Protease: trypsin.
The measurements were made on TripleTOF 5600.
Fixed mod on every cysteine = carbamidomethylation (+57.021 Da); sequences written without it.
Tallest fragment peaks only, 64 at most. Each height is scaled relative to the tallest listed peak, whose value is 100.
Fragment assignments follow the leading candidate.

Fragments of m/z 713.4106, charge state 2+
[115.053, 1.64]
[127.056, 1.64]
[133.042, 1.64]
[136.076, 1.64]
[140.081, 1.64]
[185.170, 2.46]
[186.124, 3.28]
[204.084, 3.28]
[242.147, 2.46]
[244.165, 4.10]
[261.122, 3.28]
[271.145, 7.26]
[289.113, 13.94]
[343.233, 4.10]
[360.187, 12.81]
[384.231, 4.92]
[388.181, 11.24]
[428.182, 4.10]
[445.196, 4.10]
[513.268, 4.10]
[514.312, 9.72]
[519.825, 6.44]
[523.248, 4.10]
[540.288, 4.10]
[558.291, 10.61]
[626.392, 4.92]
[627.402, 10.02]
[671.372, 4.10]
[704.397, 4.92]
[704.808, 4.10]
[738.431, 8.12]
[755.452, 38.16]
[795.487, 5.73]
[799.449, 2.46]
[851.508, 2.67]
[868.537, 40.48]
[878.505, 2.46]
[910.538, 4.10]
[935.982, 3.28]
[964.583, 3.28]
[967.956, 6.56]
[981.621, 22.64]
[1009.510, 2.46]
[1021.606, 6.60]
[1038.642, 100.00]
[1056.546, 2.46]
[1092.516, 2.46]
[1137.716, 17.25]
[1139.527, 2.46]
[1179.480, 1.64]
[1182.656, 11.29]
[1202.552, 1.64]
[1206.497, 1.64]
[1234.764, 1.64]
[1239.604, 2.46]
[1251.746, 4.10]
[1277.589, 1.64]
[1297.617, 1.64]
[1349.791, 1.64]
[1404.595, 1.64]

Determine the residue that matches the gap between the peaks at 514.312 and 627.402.
Observed 113.090, residue mass 113.084, matched to leucine or isoleucine (L/I).

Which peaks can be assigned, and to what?
| m/z | ion |
|---|---|
| 244.165 | y2 +PK |
| 514.312 | y4 +NR |
| 627.402 | y5 +L |
| 755.452 | y6 +Q |
| 868.537 | y7 +I |
| 981.621 | y8 +L |
| 1038.642 | y9 +G |
| 519.825 | y9++ |
| 1137.716 | y10 +V |
| 1251.746 | y11 +N |
| 626.392 | y11++ |
| 289.113 | b3 +SSN |
| 388.181 | b4 +V |
| 445.196 | b5 +G |
| 558.291 | b6 +L |
| 671.372 | b7 +I |
| 1182.656 | b11 |
| 738.431 | y6-NH3 |
| 851.508 | y7-NH3 |
| 964.583 | y8-NH3 |
| 1021.606 | y9-NH3 |
| 428.182 | b5-NH3 |
| 540.288 | b6-H2O |
| 261.122 | a3 |
| 360.187 | a4 |
| 704.397 | parent-H2O++ |

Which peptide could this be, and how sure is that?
{"SSNVGLIQLNRPK": "confident"}

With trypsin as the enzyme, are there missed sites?
None present.

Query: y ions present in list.
y2, y4, y5, y6, y7, y8, y9, y10 and y11.